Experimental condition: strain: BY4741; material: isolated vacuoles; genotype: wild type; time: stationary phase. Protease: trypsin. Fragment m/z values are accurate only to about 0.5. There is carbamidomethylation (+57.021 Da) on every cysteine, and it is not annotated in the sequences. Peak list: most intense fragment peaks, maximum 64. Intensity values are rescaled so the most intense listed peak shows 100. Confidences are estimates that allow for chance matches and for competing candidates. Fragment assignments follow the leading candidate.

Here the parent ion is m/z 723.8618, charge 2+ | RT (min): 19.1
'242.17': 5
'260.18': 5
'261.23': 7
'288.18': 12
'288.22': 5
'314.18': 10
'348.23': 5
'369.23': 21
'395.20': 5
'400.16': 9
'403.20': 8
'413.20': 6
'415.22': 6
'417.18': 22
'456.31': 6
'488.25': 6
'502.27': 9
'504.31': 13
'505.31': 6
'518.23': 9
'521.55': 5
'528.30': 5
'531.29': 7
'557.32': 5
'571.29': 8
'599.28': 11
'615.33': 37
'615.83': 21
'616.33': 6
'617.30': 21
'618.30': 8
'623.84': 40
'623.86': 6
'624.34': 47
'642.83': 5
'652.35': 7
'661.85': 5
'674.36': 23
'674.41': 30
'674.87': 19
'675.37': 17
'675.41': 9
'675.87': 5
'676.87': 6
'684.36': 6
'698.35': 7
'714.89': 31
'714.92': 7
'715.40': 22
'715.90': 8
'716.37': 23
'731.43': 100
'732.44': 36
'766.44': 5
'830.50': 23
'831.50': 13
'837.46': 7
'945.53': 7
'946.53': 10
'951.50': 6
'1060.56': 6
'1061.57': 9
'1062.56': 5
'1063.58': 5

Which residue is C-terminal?
K = lysine.

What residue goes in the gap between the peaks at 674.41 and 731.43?
The observed gap, 57.02, agrees with the residue mass of glycine (G), 57.02.

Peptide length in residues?
Its length is 13 residues.

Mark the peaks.
260.18	y2 +IK
504.31	y4 +DE
674.41	y6 +GL
731.43	y7 +G
830.50	y8 +V
945.53	y9 +D
1060.56	y10 +D
623.84	y11++ +W
502.27	b4
716.37	b6 +DV
242.17	y2-H2O
369.23	b3-H2O
599.28	b5-H2O
698.35	b6-H2O
617.30	b5 or y5
714.89	prec-H2O++
732.44	y7 iso1
831.50	y8 iso1

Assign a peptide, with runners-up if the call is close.
VTWDDVGGLDEIK
Confidence: 0.99
Lower-ranked matches: none found

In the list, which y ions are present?
y2, y4, y6, y7, y8, y9, y10 and y11.